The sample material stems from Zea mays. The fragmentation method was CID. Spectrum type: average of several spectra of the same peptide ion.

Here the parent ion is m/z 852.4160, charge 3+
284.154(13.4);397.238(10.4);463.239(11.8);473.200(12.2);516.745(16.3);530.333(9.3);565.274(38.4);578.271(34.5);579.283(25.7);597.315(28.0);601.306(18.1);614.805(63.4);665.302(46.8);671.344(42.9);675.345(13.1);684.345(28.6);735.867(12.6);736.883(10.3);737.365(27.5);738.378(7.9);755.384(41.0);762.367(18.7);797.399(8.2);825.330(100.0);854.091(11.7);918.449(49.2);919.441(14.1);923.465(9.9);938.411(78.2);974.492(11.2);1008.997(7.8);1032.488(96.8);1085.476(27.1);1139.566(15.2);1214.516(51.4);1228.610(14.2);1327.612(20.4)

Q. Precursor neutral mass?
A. 2554.226 Da, the result of (m/z minus 1.00728) times 3.

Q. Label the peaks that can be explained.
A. y5 = 463.239, y6 +N(+0.98) = 578.271, y7 +S = 665.302, y8 +C(+57.02) = 825.330, y9 +L = 938.411, y10 +F = 1085.476, y11 +E = 1214.516, y12 +I = 1327.612, y14++ +PV = 762.367, b3 +SPV = 284.154, b4 +L = 397.238, b6 +EA = 597.315, b7 +S = 684.345, b8 +A = 755.384, b9 +Y = 918.449, b10 +N = 1032.488, b12 +PV = 1228.610, b8-H2O = 737.365, y6 13C = 579.283, b8-H2O 13C = 738.378, b9 13C = 919.441

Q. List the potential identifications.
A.
1. SPVLEASAYNPVIEFLC(+57.02)SN(+0.98)GSTAK, 99%

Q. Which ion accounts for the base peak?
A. m/z 825.330 is y8: the last 8 residues (CSNGSTAK), charge 1+.